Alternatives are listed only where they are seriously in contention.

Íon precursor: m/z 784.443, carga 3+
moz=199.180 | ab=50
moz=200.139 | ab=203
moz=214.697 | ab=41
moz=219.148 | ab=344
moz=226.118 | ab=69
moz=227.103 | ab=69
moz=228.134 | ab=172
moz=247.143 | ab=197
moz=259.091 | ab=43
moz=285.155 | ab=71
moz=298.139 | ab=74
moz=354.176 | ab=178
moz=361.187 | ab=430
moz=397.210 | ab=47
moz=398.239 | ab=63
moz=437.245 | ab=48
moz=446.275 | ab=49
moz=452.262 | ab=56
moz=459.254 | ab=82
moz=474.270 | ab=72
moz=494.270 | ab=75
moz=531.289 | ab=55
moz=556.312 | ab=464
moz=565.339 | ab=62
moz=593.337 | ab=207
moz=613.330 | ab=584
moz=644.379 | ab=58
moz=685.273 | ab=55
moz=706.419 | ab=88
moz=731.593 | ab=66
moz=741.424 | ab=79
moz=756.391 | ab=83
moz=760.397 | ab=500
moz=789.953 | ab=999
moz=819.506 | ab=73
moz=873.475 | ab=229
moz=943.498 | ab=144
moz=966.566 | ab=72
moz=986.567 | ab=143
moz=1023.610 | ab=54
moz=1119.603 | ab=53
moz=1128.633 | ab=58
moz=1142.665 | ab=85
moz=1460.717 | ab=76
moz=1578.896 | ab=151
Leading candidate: FVNLGIEPPK[GG]GVLLFGPPGTGK (0.99)
Chemical formula: C111H175N27O29
Calculated mass: 2350.3049 Da
Bonds covered: 14 of 21
Protein's organism: Mus musculus
Measured neutral mass: 2350.307 Da
Order not shown by the fragments: F1-V2, P9-K10, G11-V12, P18-K22
Annotation: 459.254 y5, 556.312 y6 +P, 613.330 y7 +G, 760.397 y8 +F, 873.475 y9 +L, 437.245 y9++, 986.567 y10 +L, 1142.665 y12 +GV, 741.424 y14++ +PK[GG], 1578.896 y15 +P, 789.953 y15++, 247.143 b2 +FV, 361.187 b3 +N, 474.270 b4 +L, 531.289 b5 +G, 644.379 b6 +I, 756.391 b7-NH3, 219.148 a2, 446.275 a4, 200.139 int(NL-CO), 227.103 int(EP), 228.134 int(NL), 285.155 int(NLG), 397.210 int(GIEP), 398.239 int(NLGI), 494.270 int(PPK[GG]G), 593.337 int(PPK[GG]GV), 706.419 int(PPK[GG]GVL)

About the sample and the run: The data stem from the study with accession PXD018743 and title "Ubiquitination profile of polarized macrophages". The sample was sourced from Mus musculus. Experimental condition: material: macrophages; treatment: vehicle (PBS); extract: K-ε-GG ubiquitin remnant peptide enrichment. Peptides were generated by digestion with trypsin. Instrument and fragmentation method: Q Exactive, HCD.